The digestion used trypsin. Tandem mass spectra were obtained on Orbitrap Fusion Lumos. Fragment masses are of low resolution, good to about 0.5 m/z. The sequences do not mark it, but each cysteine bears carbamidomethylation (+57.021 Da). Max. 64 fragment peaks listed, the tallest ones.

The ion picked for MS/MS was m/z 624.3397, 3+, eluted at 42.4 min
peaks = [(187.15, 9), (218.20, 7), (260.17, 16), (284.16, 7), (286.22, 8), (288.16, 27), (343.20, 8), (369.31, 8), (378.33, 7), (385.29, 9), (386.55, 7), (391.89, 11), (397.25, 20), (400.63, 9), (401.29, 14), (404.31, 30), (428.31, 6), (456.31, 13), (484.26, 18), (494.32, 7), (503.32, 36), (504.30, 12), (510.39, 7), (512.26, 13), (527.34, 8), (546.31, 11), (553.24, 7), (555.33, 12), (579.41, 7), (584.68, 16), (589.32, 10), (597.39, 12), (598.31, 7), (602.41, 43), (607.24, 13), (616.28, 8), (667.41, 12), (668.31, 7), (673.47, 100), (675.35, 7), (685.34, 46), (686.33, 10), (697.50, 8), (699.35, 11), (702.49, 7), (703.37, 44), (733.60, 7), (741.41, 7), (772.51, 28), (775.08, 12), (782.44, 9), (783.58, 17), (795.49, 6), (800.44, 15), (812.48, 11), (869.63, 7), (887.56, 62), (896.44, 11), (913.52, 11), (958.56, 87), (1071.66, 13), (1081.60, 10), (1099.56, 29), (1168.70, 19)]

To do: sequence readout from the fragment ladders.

The precursor has m/z 624.3397 and charge 3+, which gives a neutral mass of 1869.997 Da.

y ions read from the C-terminal end; the starting point is water plus a proton (19.018):
y2 218.20: +199.18 = tentatively A + K/Q, order unknown
y3 404.31: +186.11 = W
y4 503.32: +99.01 = V
y5 602.41: +99.09 = V
y6 673.47: +71.06 = A
y7 772.51: +99.04 = V
y8 887.56: +115.05 = D
y9 958.56: +71.00 = A
y10 1071.66: +113.10 = L/I
y11 1168.70: +97.04 = P
From the final y ion to the full peptide (MH+): 702.30 = an unassigned stretch

b series, read from the N-terminus, beginning at a proton (1.007):
b2 288.16: +287.15 = tentatively M + R, or T + W, order unknown
b3 401.29: +113.13 = L/I
b5 616.28: +214.99 = tentatively K/Q + S, or N + T, order unknown
b6 703.37: +87.09 = S
b7 800.44: +97.07 = P
b8 913.52: +113.08 = L/I
b(n) 1099.56: +186.04 = tentatively W, or A + D, or E + G, or S + V, order unknown

From these steps alone: [287.15]L[214.99]SPLADVAVVW[199.18]. L = Leu or Ile.

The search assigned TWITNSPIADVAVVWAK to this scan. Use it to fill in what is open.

The gap of 287.15 is TW, calculated 287.127.
The gap of 214.99 is TN, calculated 215.091.
The gap of 199.18 is AK, calculated 199.132.
Total: 1869.999 Da calculated, 1869.997 Da from the precursor.

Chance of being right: 0.99
Ions assigned: 218.20 y2; 260.17 a2; 288.16 b2; 401.29 b3; 404.31 y3; 503.32 y4; 504.30 y4 isotope; 527.34 y10-H2O++; 602.41 y5; 616.28 b5; 673.47 y6; 675.35 a6; 703.37 b6; 772.51 y7; 782.44 b7-H2O; 783.58 y15-H2O++; 800.44 b7; 887.56 y8; 896.44 b8-NH3; 913.52 b8; 958.56 y9; 1071.66 y10; 1081.60 b10-H2O; 1099.56 b10; 1168.70 y11